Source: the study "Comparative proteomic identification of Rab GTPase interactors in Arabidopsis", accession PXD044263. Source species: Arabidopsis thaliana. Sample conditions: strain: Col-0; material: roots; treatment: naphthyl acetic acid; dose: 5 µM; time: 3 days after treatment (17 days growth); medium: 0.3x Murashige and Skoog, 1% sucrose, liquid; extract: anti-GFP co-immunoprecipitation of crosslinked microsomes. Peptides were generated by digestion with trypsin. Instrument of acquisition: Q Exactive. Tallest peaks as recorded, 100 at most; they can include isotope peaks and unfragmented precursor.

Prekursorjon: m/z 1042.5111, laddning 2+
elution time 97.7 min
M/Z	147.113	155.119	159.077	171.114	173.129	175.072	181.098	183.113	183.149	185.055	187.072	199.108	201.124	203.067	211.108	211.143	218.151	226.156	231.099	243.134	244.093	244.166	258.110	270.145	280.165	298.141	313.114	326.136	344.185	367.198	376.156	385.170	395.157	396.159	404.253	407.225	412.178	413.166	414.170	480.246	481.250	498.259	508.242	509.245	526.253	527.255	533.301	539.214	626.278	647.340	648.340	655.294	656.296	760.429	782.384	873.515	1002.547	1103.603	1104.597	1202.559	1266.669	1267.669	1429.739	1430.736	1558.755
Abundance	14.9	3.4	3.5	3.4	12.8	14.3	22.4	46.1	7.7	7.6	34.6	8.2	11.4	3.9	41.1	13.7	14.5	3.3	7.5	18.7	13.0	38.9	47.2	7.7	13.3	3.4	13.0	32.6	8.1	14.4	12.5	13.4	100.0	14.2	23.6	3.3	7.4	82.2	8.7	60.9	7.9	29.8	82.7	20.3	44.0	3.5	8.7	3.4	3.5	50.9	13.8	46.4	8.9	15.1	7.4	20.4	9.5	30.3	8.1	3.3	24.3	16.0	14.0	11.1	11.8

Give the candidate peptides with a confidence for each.
(-17.03)-QVDSIEYYTELINESVAK 99%

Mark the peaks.
y1 = 147.113 | int(VA) = 171.114 | int(DS-CO) = 175.072 | a2 = 183.113 | int(DS-H2O) = 185.055 | y2-NH3 = 201.124 | int(DS) = 203.067 | b2 = 211.108 | y2 = 218.151 | int(TE) = 231.099 | int(IE) = 243.134 | int(NE) = 244.093 | a3 = 298.141 | b3 = 326.136 | int(TEL) = 344.185 | a4 = 385.170 | b4-H2O = 395.157 | b4-H2O 13C = 396.159 | y4 = 404.253 | b4 = 413.166 | b4 13C = 414.170 | a5 = 498.259 | b5-H2O = 508.242 | b5-H2O 13C = 509.245 | b5 = 526.253 | b5 13C = 527.255 | y5 = 533.301 | y6 = 647.340 | y6 13C = 648.340 | b6 = 655.294 | b6 13C = 656.296 | y7 = 760.429 | y8 = 873.515 | y9 = 1002.547 | y10 = 1103.603 | y10 13C = 1104.597 | y11 = 1266.669 | y11 13C = 1267.669 | y12 = 1429.739 | y12 13C = 1430.736 | y13 = 1558.755

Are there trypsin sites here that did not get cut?
No missed cleavages.

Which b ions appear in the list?
b2, b3, b4, b5 and b6.

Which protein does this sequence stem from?
Hyperosmolality-gated Ca2+ permeable channel 3.1 (OSCA3.1, Q9C8G5), residues 277 to 294 (shared; other genes: 2).